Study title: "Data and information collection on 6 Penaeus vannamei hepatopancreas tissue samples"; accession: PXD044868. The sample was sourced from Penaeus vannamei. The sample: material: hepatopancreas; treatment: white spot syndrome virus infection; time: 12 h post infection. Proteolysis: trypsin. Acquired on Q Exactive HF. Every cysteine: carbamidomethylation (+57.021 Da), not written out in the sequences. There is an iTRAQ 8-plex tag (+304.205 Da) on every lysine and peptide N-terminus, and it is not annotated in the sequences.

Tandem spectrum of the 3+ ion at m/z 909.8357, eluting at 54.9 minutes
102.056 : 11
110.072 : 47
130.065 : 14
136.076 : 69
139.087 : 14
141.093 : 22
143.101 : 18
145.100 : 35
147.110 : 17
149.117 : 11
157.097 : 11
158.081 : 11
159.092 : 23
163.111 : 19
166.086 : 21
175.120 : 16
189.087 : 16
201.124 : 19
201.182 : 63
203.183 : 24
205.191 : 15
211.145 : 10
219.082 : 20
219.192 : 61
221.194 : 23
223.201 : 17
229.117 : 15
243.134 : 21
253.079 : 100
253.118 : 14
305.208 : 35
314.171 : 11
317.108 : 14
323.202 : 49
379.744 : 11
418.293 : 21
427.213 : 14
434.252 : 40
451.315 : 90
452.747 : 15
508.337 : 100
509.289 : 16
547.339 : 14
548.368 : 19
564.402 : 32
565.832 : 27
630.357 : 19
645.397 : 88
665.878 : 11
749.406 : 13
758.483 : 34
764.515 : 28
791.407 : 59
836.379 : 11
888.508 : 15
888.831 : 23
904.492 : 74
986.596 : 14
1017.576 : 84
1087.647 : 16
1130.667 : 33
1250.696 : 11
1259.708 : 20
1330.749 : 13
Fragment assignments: [(451.32, "y1 +K"), (508.34, "y2 +G"), (645.40, "y3 +H"), (323.20, "y3^2"), (758.48, "y4 +I"), (379.74, "y4^2"), (986.60, "y6 +DI"), (1087.65, "y7 +T"), (1250.70, "y8 +Y"), (434.25, "b1 +E"), (547.34, "b2 +L"), (791.41, "b4 +ED"), (904.49, "b5 +L"), (1017.58, "b6 +I"), (1130.67, "b7 +I"), (1259.71, "b8 +E"), (1330.75, "b9 +A"), (201.12, "DL-CO internal"), (219.08, "AM[+15.9949] internal"), (229.12, "DL internal"), (243.13, "LE internal"), (314.17, "IEA internal"), (102.06, "imm(E)"), (110.07, "imm(H)"), (136.08, "imm(Y)")]
Potential peptides:
1. ELEDLIIEAM[+15.9949]YTDIIHGK (confidence 90%)
Modifications: oxidation on M10
Formula: C108[13C]14H199N27[15N]2O38S
Mass error: +7.0 ppm
Cleavages seen: 15 of 17
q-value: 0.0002
From protein: COP9 signalosome complex subunit 7a (C7M84_023151, A0A3R7T037)